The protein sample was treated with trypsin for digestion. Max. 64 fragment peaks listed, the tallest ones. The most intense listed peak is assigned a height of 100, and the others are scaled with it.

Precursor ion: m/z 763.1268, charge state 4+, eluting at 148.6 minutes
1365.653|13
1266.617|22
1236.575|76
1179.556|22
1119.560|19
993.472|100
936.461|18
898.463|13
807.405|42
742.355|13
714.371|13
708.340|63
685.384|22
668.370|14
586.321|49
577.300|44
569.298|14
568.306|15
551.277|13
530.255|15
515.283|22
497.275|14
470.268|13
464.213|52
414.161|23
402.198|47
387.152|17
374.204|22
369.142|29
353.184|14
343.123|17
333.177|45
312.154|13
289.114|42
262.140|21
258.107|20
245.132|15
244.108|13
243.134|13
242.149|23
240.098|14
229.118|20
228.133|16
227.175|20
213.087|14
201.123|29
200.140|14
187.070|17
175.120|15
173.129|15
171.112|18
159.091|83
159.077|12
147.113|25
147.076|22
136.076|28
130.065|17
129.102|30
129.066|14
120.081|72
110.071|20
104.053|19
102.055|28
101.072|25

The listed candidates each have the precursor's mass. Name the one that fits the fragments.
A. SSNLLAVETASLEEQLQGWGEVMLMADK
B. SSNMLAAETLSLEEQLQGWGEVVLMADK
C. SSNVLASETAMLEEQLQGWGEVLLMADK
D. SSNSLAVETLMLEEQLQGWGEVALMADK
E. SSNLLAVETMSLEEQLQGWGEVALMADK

The answer is A. A count of matched b and y ions gives 16 for A, 6 for B, 6 for C, 8 for D and 12 for E.

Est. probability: 99%
Fragment matches:
- 147.11: y1
- 262.14: y2
- 333.18: y3
- 464.21: y4
- 577.30: y5
- 708.34: y6
- 807.41: y7
- 936.46: y8
- 993.47: y9
- 1179.56: y10
- 1236.58: y11
- 289.11: b3
- 402.20: b4
- 515.28: b5
- 586.32: b6
- 685.38: b7
- 129.10: y1-H2O
- 497.28: b5-H2O
- 568.31: b6-H2O
- 569.30: b6-NH3
- 668.37: b7-NH3
- 898.46: b9-NH3
- 147.08: a2
- 374.20: a4
- 159.08: internal-AS
- 171.11: internal-AV
- 173.13: internal-SL-CO
- 187.07: internal-GE
- 200.14: internal-NL-CO
- 201.12: internal-SL
- 227.18: internal-LL
- 228.13: internal-NL
- 229.12: internal-VE
- 240.10: internal-EQ-H2O
- 242.15: internal-QL
- 243.13: internal-LE
- 244.11: internal-GW
- 245.13: internal-ML
- 258.11: internal-EQ
- 369.14: internal-EEQ-H2O
- 387.15: internal-EEQ
- 101.07: imm(Q)
- 102.06: imm(E)
- 104.05: imm(M)
- 159.09: imm(W)